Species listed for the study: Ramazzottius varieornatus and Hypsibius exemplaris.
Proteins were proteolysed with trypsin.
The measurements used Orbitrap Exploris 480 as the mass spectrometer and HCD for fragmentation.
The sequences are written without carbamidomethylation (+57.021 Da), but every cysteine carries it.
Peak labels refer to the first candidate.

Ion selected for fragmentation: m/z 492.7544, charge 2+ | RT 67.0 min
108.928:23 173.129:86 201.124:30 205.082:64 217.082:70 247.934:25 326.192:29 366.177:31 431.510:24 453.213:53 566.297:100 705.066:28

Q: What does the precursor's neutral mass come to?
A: The value is 983.494 Da, the product of (m/z − 1.00728) and 2.

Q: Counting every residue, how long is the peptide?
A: Peptide length = 9 residues.

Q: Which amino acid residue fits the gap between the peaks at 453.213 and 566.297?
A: A difference of 113.084 is observed; it matches leucine or isoleucine (L/I), residue mass 113.084.

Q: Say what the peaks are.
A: 205.082 [y2 +DA] | 201.124 [b2 +SI] | 453.213 [b4 +DH] | 566.297 [b5 +L] | 173.129 [a2] | 217.082 [int TD] | 366.177 [int IDH]

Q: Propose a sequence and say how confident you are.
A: SIDHLITDA - 0.99

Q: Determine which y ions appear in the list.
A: y2.